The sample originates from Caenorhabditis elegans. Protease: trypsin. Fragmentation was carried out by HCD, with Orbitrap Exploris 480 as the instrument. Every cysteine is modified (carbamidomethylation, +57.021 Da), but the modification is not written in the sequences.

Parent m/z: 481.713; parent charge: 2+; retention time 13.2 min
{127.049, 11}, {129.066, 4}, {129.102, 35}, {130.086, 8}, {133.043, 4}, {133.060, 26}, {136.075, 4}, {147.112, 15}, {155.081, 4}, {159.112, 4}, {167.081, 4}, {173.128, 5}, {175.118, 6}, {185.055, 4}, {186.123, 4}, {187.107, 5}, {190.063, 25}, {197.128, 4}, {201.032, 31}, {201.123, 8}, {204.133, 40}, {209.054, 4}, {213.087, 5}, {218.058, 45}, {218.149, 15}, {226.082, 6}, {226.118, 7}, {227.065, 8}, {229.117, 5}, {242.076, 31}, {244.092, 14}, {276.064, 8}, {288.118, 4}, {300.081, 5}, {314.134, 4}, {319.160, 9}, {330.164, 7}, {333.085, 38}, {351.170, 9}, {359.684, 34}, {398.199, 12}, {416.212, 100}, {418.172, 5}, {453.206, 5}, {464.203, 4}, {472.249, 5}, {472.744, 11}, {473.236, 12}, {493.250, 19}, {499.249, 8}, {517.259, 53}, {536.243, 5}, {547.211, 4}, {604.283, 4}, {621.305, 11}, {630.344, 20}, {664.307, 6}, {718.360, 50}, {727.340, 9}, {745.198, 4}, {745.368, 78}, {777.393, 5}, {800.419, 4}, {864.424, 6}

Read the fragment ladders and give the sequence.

Neutral mass 961.411 Da (precursor m/z 481.713, 2+).

Starting from water plus a proton (19.018), the y series reads from the C-terminus:
y1 147.112: +128.094 = K
y2 204.133: +57.021 = G
y3 319.160: +115.027 = D
y4 416.212: +97.052 = P
y5 517.259: +101.047 = T
y6 630.344: +113.085 = L/I
y7 745.368: +115.024 = D
From: last y ion; to: whole peptide (MH+); difference: 217.05 = possibly C(+57.02) + G (order not shown)

b ladder, read from the N-terminal end, beginning with a proton (1.007):
b2 218.058: +217.051 = possibly C(+57.02) + G (order not shown)
b3 333.085: +115.027 = D
b5 547.211: +214.126 = possibly L/I + T (order not shown)

What the steps support is [217.051]DLTPDGK; they leave the rest open. Read L as L or I.

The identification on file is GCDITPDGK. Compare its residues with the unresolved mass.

- GC[Carbamidomethyl]: calculated 217.052, observed 217.051
Whole peptide: calculated 961.417 Da, measured 961.411.

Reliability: 90%
Fragment matches: 129.102 [y1-H2O]; 130.086 [y1-NH3]; 133.043 [Imm-C(cam)]; 147.112 [y1]; 186.123 [y2-H2O]; 187.107 [y2-NH3]; 190.063 [a2]; 201.123 [DI-CO internal]; 204.133 [y2]; 213.087 [PD internal]; 218.058 [b2]; 229.117 [DI internal]; 276.064 [CD internal]; 314.134 [TPD internal]; 319.160 [y3]; 330.164 [DIT internal]; 333.085 [b3]; 398.199 [y4-H2O]; 416.212 [y4]; 453.206 [y8++]; 499.249 [y5-H2O]; 517.259 [y5]; 547.211 [b5]; 630.344 [y6]; 745.368 [y7]